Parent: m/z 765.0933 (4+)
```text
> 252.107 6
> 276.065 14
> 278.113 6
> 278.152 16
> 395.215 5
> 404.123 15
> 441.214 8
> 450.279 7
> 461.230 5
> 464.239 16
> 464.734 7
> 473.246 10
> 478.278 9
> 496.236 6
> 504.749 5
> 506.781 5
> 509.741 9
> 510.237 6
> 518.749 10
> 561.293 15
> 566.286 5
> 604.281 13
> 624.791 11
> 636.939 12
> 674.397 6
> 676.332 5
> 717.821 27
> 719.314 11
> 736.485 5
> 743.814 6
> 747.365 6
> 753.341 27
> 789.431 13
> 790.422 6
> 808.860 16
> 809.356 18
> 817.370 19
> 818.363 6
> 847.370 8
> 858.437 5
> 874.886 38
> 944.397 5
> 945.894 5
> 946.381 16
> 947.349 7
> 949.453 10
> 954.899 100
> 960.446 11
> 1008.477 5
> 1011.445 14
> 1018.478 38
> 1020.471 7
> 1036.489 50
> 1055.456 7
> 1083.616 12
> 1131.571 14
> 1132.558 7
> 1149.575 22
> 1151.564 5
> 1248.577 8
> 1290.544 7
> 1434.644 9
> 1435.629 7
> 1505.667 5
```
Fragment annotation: 278.152 y2+ +MK; 441.214 y3+ +Y; 604.281 y4+ +Y; 719.314 y5+ +D; 847.370 y6+ +Q; 960.446 y7+ +L; 1248.577 y9+ +C(+57.02)K; 624.791 y9++; 1434.644 y11+ +GE; 717.821 y11++; 1505.667 y12+ +A; 753.341 y12++; 817.370 y13++ +Q; 874.886 y14++ +D; 954.899 y15++ +C(+57.02); 636.939 y15+++; 1011.445 y16++ +I; 1290.544 y21++; 944.397 y23+++ +NH; 478.278 b4+; 674.397 b6+ +PV; 789.431 b7+ +D; 395.215 b7++; 949.453 b8+ +C(+57.02); 1036.489 b9+ +S; 518.749 b9++; 1149.575 b10+ +I; 808.860 y13-NH3++; 945.894 y15-H2O++; 946.381 y15-NH3++; 1018.478 b9-H2O+; 509.741 b9-H2O++; 510.237 b9-NH3++; 1131.571 b10-H2O+; 1132.558 b10-NH3+; 566.286 b10-H2O++; 450.279 a4+; 252.107 internal-NH; 276.065 internal-DC(+57.02); 404.123 internal-C(+57.02)DQ; 809.356 y13-NH3++ 13C
First choice: LLNHPVDC(+57.02)SIC(+57.02)DQAGEC(+57.02)KLQDYYMK (99%)
Modifications: carbamidomethylation on C8, carbamidomethylation on C11 and carbamidomethylation on C17 | Precursor error: -1.9 ppm | Cleavages seen: 18 of 24 | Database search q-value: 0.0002 | Protein match: NADH dehydrogenase I, G subunit (MXAN_2728, Q1D8S8) | Location: 80-104 | Observed mass: 3056.344 Da

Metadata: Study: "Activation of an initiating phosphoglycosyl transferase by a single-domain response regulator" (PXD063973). Derived from Myxococcus xanthus DK 1622. Sample conditions: strain: DK1622 background; material: cells. The digest was prepared with trypsin. Data were collected with HCD fragmentation on Orbitrap Exploris 480.